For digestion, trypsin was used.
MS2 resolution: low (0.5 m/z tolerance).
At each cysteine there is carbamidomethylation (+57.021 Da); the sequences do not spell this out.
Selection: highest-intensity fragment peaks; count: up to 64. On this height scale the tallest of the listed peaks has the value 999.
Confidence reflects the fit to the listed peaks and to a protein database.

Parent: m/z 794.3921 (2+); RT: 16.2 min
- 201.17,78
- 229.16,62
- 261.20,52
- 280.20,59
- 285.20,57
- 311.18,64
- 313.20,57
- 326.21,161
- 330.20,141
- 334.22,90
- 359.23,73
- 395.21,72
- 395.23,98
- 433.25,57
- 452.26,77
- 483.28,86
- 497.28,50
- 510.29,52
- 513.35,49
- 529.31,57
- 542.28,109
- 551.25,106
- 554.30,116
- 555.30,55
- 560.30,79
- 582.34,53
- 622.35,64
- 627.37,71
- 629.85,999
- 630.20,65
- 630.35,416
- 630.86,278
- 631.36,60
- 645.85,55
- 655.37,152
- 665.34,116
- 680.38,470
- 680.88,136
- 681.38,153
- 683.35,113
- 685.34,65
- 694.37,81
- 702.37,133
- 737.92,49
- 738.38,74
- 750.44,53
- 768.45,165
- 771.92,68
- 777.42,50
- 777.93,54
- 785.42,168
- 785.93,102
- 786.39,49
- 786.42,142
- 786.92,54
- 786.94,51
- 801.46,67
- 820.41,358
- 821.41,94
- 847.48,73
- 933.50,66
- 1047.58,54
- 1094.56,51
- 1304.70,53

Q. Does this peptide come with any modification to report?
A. None.

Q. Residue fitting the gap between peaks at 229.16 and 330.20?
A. A difference of 101.04 is observed; it matches threonine (T), residue mass 101.05.

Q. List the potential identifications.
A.
  DLTPDLIHEAAQQH (99%)

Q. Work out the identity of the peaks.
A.
ion	m/z
y4	483.28
y5	554.30
y6	683.35
y7	820.41
y8	933.50
y11²⁺	629.85
y12²⁺	680.38
b2	229.16
b3	330.20
b5	542.28
b6	655.37
b7	768.45
b12	1304.70
y3-NH3	395.23
y6-H2O	665.34
b3-NH3	313.20
b7-H2O	750.44
a2	201.17
a6	627.37
p-H2O²⁺	785.42
y5 M+1	555.30
y7 M+1	821.41

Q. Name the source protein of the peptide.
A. Dihydroorotase (URA4, P20051), residues 79 to 92.

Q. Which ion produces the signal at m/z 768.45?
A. The peak at m/z 768.45 is b7: the first 7 residues (DLTPDLI), charge 1+.

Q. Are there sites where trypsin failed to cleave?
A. None.

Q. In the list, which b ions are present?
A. b2, b3, b5, b6, b7 and b12.